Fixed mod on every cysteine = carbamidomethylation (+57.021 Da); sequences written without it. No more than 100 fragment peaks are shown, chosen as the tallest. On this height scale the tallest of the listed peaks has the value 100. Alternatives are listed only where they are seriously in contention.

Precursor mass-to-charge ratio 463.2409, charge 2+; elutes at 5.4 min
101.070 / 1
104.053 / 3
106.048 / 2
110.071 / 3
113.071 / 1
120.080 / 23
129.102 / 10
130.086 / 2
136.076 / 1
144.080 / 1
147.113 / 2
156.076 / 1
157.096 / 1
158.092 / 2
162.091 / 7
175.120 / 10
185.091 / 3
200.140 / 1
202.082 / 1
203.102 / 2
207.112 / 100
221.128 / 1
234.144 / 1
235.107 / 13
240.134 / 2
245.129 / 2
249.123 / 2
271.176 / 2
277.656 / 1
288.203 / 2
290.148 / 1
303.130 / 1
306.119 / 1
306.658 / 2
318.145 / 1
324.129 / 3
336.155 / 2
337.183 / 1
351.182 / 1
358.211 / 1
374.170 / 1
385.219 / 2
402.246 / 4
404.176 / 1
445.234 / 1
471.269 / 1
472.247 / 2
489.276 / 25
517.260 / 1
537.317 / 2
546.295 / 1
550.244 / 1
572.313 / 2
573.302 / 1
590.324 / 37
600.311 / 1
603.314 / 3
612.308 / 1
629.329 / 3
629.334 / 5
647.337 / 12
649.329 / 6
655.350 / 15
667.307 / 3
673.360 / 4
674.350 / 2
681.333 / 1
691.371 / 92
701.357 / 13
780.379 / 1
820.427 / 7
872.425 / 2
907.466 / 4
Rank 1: SFTTSNIR
Certainty: 0.99
Calculated mass: 924.4665 Da | Explained intensity: 73% | Bond coverage: 6 of 7 | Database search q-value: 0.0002 | Residues whose order the peaks leave open: S1-F2
Peak labels: 120.080 (immonium F) | 158.092 (y1-NH3) | 175.120 (y1) | 185.091 (internal TT-H2O) | 202.082 (internal SN) | 203.102 (internal TT) | 207.112 (a2) | 221.128 (internal FT-CO) | 235.107 (b2) | 249.123 (internal FT) | 271.176 (y2-NH3) | 288.203 (y2) | 303.130 (internal TSN) | 318.145 (b3-H2O) | 336.155 (b3) | 337.183 (y6-H2O(2+)) | 385.219 (y3-NH3) | 402.246 (y3) | 404.176 (internal TTSN) | 471.269 (y4-H2O) | 472.247 (y4-NH3) | 489.276 (y4) | 572.313 (y5-H2O) | 573.302 (y5-NH3) | 590.324 (y5) | 673.360 (y6-H2O) | 674.350 (y6-NH3) | 691.371 (y6) | 820.427 (y7-H2O)

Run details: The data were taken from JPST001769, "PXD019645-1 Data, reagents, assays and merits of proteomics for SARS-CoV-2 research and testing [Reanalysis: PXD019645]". The proteins underwent trypsin digestion. The measurements were made on Orbitrap Fusion Lumos.